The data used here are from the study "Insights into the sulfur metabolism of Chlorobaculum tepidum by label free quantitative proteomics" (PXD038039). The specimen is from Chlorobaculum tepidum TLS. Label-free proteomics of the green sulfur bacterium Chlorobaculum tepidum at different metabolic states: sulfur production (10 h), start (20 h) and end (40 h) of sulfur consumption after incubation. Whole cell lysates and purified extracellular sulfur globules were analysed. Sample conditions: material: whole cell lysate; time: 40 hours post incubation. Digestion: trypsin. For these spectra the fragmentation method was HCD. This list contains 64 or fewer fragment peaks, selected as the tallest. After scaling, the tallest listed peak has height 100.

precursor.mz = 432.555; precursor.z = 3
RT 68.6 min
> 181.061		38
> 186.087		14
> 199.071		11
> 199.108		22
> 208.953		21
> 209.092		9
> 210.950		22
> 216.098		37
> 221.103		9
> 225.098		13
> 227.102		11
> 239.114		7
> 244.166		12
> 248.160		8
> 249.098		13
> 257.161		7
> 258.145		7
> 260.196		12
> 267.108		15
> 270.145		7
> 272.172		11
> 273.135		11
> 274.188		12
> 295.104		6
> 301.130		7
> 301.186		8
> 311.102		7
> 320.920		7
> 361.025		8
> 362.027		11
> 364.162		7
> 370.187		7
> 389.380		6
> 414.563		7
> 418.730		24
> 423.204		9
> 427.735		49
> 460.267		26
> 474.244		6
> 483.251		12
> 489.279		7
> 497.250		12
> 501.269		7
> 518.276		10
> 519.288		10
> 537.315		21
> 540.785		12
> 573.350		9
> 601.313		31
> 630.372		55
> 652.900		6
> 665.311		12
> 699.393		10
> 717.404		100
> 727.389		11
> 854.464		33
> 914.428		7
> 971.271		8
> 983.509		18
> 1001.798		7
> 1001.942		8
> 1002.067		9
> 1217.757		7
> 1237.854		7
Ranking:
- SQPEHSGIWVR: firm, 99%
PTMs: none; Calculated monoisotopic mass: 1294.6418 Da; Intensity explained: 54%; Protein: Protein BatD (CT0078, Q8KG90); Position in protein: 67-77; Order taken from the database: S1-Q2, V10-R11
Peak annotations:
y(2): 274.188
y(3): 460.267
y(4): 573.350
y(5): 630.372
y(6): 717.404
y(7): 854.464
y(7)^2: 427.735
y(8): 983.509
y(9)^2: 540.785
b(2): 216.098
y(2)-NH3: 257.161
y(6)-H2O: 699.393
y(7)-H2O^2: 418.730
y(8)-H2O^2: 483.251
b(2)-NH3: 199.071
int(PE-CO): 199.108
int(PE-H2O): 209.092
int(HS): 225.098
int(PE): 227.102
int(EH-CO): 239.114
int(EH-H2O): 249.098
int(SGI): 258.145
int(EH): 267.108
int(PEH): 364.162